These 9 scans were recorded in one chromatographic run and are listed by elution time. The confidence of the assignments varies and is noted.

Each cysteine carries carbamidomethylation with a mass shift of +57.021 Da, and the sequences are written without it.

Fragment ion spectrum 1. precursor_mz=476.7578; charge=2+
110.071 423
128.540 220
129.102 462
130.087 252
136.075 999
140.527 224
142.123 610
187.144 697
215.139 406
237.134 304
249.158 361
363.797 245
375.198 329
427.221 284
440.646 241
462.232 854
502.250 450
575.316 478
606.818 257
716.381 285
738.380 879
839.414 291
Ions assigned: y(3) 375.198, y(4) 462.232, y(5) 575.316, y(6) 738.380, y(7) 839.414, b(2) 215.139, y(1)-H2O 129.102, y(1)-NH3 130.087, a(2) 187.144, Y immonium 136.075
Candidate sequences:
#1 LTYISNNK (confidence 98%)
Backbone bonds with an ion: 5 of 7 | Stretches of unproven order: N6-K8

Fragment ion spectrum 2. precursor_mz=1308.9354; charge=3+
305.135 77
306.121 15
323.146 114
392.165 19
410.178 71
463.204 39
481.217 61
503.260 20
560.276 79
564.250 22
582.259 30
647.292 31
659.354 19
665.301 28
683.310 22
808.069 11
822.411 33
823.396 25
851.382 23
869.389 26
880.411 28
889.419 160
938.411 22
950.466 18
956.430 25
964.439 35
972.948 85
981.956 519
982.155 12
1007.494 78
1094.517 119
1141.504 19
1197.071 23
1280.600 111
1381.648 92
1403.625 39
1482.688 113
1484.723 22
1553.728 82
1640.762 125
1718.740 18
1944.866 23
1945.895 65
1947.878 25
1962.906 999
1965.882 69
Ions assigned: no assignments
Candidate sequences: unknown

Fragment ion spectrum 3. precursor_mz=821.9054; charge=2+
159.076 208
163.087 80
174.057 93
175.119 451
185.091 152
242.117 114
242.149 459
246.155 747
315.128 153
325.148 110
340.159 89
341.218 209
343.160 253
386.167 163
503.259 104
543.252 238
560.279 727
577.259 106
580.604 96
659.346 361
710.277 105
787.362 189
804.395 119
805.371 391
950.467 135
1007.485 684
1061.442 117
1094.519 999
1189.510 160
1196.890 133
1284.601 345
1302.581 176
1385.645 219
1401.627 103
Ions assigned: no assignments
Candidate sequences: unidentified

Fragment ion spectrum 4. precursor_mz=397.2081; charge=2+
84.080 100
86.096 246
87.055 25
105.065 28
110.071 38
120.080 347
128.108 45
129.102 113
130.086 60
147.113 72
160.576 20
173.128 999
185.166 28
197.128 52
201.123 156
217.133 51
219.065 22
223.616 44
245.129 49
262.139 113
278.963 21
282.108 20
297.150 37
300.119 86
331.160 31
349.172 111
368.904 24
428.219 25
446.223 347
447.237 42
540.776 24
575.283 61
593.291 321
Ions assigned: y(1) 147.113, y(2) 262.139, y(3) 349.172, y(4) 446.223, y(4)++ 223.616, y(5) 593.291, y(5)++ 297.150, b(2) 201.123, y(1)-H2O 129.102, y(1)-NH3 130.086, y(3)-H2O 331.160, y(5)-H2O 575.283, a(2) 173.128, int(FP-CO) 217.133, int(FP) 245.129, int(PSD-H2O) 282.108, int(PSD) 300.119, K-NH3 immonium 84.080, L/I immonium 86.096, F immonium 120.080
Candidate sequences:
#1 SIFPSDK (confidence 90%)
Backbone bonds with an ion: 5 of 6 | Stretches of unproven order: S1-I2

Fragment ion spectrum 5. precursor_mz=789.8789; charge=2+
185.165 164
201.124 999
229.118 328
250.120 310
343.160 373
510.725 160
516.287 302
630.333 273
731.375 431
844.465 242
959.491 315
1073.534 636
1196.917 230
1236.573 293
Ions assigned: y(4) 516.287, y(5) 630.333, y(6) 731.375, y(7) 844.465, y(8) 959.491, y(9) 1073.534, b(2) 229.118, b(3) 343.160, a(2) 201.124
Candidate sequences:
#1 DINYNDLTNNLNR (confidence 99%)
Backbone bonds with an ion: 8 of 12 | Stretches of unproven order: D1-I2, N10-R13

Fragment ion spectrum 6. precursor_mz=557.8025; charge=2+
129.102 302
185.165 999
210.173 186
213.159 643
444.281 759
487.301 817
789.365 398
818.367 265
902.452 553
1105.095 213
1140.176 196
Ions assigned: y(4) 444.281, y(7) 789.365, y(8) 902.452, b(2) 213.159, y(1)-H2O 129.102, a(2) 185.165
Candidate sequences:
#1 VLIDDDPLSK (confidence 90%)
Backbone bonds with an ion: 3 of 9 | Stretches of unproven order: V1-L2, P7-K10

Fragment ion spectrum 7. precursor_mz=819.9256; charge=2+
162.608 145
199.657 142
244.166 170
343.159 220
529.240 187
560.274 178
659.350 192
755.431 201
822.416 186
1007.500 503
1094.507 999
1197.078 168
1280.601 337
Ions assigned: y(2) 244.166, b(4) 529.240, b(8) 1007.500, b(9) 1094.507
Candidate sequences:
#1 EENRELHVSTTVPK (confidence 90%)
Backbone bonds with an ion: 4 of 13 | Stretches of unproven order: E1-R4, E5-V8, T10-V12, P13-K14

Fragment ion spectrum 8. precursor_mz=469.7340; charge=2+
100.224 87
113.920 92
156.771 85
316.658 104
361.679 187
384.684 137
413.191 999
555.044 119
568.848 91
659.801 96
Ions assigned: no assignments
Candidate sequences: unknown

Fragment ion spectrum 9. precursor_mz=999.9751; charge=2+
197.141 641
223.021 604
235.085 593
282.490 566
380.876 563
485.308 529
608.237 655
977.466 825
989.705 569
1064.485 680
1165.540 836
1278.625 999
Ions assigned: y(5) 608.237, b(9) 1064.485, b(10) 1165.540, b(11) 1278.625
Candidate sequences:
#1 NMSSTKRVCTILADSCR (confidence 90%)
Backbone bonds with an ion: 4 of 16 | Stretches of unproven order: N1-C9, A13-R17

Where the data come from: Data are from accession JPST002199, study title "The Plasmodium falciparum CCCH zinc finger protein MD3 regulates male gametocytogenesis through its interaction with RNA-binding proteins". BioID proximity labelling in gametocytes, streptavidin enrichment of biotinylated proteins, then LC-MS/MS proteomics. Experimental condition: organism: Plasmodium falciparum. The proteins had been digested by trypsin. The peptide ions were fragmented by HCD.